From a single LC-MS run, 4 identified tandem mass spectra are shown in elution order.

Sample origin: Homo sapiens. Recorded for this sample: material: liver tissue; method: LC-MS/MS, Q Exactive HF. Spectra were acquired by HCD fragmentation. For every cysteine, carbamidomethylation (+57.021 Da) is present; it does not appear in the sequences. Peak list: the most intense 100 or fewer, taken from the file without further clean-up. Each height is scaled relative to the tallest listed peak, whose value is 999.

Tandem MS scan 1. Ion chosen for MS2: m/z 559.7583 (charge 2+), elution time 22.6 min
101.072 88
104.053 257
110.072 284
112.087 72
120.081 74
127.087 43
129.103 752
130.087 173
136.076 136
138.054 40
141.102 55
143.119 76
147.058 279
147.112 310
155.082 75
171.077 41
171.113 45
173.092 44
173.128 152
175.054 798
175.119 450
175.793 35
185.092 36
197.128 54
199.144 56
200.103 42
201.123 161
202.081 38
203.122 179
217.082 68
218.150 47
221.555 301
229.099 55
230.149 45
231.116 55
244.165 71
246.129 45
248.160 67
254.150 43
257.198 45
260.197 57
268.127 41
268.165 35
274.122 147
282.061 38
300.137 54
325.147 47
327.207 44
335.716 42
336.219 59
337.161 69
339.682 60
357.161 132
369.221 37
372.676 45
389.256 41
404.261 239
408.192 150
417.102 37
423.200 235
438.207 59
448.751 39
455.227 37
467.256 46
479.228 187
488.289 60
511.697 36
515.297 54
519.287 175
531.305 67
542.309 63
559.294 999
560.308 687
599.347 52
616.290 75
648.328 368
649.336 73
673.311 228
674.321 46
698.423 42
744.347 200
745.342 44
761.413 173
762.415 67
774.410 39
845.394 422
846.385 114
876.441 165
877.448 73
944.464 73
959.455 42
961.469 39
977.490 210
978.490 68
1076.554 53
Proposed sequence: [Carbamyl]-MVTAGHACTK 0.99
Labelled peaks:
- 147.112: y1 +K
- 248.160: y2 +T
- 408.192: y3 +C
- 479.228: y4 +A
- 616.290: y5 +H
- 673.311: y6 +G
- 337.161: y6^2+
- 744.347: y7 +A
- 372.676: y7^2+
- 845.394: y8 +T
- 423.200: y8^2+
- 944.464: y9 +V
- 175.054: b1 +[Carbamyl]-M
- 274.122: b2 +V
- 129.103: y1-H2O
- 130.087: y1-NH3
- 230.149: y2-H2O
- 300.137: y5-NH3^2+
- 357.161: b3-H2O
- 147.058: a1
- 246.129: a2
- 155.082: int. TA-H2O
- 173.092: int. TA
- 173.128: int. VT-CO
- 201.123: int. VT
- 104.053: Imm-M
- 110.072: Imm-H

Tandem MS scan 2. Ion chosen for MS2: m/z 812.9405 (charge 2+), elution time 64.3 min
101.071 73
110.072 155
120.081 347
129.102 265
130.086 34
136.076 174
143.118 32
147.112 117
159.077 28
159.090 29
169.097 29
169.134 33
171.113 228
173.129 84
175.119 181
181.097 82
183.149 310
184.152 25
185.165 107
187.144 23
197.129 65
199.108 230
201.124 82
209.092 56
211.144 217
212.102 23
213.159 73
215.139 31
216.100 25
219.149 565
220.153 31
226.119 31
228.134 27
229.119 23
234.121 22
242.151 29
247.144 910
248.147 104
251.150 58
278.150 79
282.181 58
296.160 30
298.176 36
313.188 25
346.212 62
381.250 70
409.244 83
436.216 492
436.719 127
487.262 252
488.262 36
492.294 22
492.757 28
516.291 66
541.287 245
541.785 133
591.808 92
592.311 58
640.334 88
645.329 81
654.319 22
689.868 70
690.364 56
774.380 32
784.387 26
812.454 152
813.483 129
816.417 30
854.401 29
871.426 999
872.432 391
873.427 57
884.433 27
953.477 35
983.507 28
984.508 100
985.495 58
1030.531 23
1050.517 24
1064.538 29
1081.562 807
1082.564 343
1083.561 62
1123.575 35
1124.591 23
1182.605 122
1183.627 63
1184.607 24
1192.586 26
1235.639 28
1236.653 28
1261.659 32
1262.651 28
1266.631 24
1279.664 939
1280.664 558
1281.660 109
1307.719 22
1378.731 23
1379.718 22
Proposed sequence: FVVPTPLPEENVQR 0.99
Labelled peaks:
- 175.119: y1 +R
- 516.291: y4 +NVQ
- 645.329: y5 +E
- 774.380: y6 +E
- 871.426: y7 +P
- 436.216: y7^2+
- 984.508: y8 +L
- 492.757: y8^2+
- 1081.562: y9 +P
- 541.287: y9^2+
- 1182.605: y10 +T
- 591.808: y10^2+
- 1279.664: y11 +P
- 640.334: y11^2+
- 1378.731: y12 +V
- 689.868: y12^2+
- 247.144: b2 +FV
- 346.212: b3 +V
- 854.401: y7-NH3
- 1064.538: y9-NH3
- 1261.659: y11-H2O
- 219.149: a2
- 169.134: int. VP-CO
- 171.113: int. PT-CO
- 181.097: int. PT-H2O
- 183.149: int. PL-CO
- 197.129: int. VP
- 199.108: int. PT
- 211.144: int. PL
- 228.134: int. VQ
- 278.150: int. PTP-H2O
- 296.160: int. PTP
- 298.176: int. VPT
- 409.244: int. PTPL
- 101.071: Imm-Q
- 120.081: Imm-F
- 184.152: int. PL-CO iso1
- 220.153: a2 iso1
- 248.147: b2 iso1
- 436.719: y7^2+ iso1
- 541.785: y9^2+ iso1
- 592.311: y10^2+ iso1
- 690.364: y12^2+ iso1
- 872.432: y7 iso1
- 873.427: y7 iso2
- 1082.564: y9 iso1
- 1083.561: y9 iso2
- 1280.664: y11 iso1
- 1281.660: y11 iso2

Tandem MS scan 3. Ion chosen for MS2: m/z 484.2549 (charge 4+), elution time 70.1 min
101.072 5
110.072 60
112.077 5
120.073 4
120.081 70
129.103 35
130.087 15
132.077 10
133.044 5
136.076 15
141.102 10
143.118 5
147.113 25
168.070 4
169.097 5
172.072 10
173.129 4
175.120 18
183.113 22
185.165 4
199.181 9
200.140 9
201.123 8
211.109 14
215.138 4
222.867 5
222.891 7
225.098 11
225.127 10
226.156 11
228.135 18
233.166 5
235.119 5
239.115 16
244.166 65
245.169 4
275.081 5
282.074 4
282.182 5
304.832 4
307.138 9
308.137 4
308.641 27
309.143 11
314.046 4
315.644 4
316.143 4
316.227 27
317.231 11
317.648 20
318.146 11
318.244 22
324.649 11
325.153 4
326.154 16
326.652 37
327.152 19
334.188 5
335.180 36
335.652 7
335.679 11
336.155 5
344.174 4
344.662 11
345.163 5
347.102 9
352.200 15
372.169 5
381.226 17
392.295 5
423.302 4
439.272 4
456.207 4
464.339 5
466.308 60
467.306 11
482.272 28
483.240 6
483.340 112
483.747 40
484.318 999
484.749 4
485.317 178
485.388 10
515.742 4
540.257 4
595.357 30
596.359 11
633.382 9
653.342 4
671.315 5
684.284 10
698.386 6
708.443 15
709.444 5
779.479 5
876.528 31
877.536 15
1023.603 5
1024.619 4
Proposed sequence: LNCDALSHFPALLTHPK 0.99
Labelled peaks:
- 147.113: y1 +K
- 244.166: y2 +P
- 381.226: y3 +H
- 482.272: y4 +T
- 595.357: y5 +L
- 708.443: y6 +L
- 779.479: y7 +A
- 876.528: y8 +P
- 1023.603: y9 +F
- 228.135: b2 +LN
- 456.207: b8^2+
- 129.103: y1-H2O
- 130.087: y1-NH3
- 226.156: y2-H2O
- 211.109: b2-NH3
- 200.140: a2
- 282.182: int. PAL
- 334.188: int. LTH-H2O
- 347.102: int. CDA
- 352.200: int. LTH
- 372.169: int. SHF
- 110.072: Imm-H
- 120.081: Imm-F
- 133.044: Imm-C(cam)
- 245.169: y2 iso1
- 596.359: y5 iso1
- 709.444: y6 iso1
- 877.536: y8 iso1

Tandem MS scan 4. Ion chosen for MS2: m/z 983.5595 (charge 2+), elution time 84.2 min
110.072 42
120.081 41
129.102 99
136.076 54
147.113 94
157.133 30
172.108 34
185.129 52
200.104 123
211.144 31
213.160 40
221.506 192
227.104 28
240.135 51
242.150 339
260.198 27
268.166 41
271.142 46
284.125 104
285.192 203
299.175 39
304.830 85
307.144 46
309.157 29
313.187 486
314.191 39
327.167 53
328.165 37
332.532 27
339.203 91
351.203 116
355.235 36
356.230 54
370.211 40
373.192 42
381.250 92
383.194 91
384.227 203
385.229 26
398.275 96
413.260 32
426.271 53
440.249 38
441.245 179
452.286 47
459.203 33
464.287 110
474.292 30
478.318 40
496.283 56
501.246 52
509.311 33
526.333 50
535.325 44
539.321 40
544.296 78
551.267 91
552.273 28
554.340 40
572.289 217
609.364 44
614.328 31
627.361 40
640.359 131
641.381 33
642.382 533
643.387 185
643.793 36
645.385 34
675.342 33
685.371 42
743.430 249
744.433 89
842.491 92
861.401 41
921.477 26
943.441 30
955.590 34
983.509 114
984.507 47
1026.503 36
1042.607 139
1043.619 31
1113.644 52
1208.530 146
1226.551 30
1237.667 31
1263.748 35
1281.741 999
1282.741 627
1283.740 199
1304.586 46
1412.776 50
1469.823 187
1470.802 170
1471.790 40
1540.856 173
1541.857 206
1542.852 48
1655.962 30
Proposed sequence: LAGAIAGMPAASLVTPADVIK 0.99
Labelled peaks:
- 147.113: y1 +K
- 260.198: y2 +I
- 474.292: y4 +DV
- 642.382: y6 +PA
- 743.430: y7 +T
- 842.491: y8 +V
- 955.590: y9 +L
- 1042.607: y10 +S
- 1113.644: y11 +A
- 1281.741: y13 +PA
- 641.381: y13^2+
- 1412.776: y14 +M
- 1469.823: y15 +G
- 1540.856: y16 +A
- 185.129: b2 +LA
- 242.150: b3 +G
- 313.187: b4 +A
- 426.271: b5 +I
- 685.371: b8 +AGM
- 129.102: y1-H2O
- 1263.748: y13-H2O
- 157.133: a2
- 285.192: a4
- 398.275: a5
- 200.104: int. AGA
- 213.160: int. LV
- 240.135: int. PAA
- 284.125: int. PAD
- 327.167: int. PAAS
- 373.192: int. IAGM
- 383.194: int. PADV
- 440.249: int. PAASL
- 539.321: int. PAASLV
- 314.191: b4 iso1
- 643.387: y6 iso1
- 744.433: y7 iso1
- 1043.619: y10 iso1
- 1282.741: y13 iso1
- 1283.740: y13 iso2
- 1541.857: y16 iso1
- 1542.852: y16 iso2